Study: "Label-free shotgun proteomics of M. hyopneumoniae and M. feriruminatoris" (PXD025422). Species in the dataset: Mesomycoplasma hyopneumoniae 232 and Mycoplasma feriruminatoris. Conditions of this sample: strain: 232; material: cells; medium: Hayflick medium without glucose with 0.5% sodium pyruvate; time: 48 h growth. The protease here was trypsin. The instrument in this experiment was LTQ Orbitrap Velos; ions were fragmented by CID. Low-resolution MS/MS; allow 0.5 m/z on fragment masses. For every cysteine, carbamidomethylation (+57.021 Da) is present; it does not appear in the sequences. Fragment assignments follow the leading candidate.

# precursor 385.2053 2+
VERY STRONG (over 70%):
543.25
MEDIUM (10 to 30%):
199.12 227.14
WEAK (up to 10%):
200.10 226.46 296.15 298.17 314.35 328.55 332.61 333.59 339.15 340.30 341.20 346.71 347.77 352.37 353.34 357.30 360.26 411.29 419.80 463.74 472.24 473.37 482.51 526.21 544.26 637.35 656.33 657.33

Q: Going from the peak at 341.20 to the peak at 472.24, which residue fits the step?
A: The interval measures 131.04 and matches methionine (M), residue mass 131.04.

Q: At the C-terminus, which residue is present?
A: Asparagine [N].

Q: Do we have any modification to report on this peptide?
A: No modifications to list.

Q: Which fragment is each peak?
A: y3 +HAN at 341.20 | y4 +M at 472.24 | y5 +A at 543.25 | y6 +L at 656.33 | y6 2+ at 328.55 | b2 +IL at 227.14 | b3 +A at 298.17 | y5-NH3 at 526.21 | a2 at 199.12 | y4 M+1 at 473.37 | y5 M+1 at 544.26 | y6 M+1 at 657.33

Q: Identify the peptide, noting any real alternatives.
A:
- ILAMHAN, near certain

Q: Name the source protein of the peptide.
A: Elongation factor G (fusA, Q601W8, Mesomycoplasma hyopneumoniae), residues 352 to 358.

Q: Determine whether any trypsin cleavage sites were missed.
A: It has none.

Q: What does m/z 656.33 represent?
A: m/z 656.33 is y6: the last 6 residues (LAMHAN), charge 1+.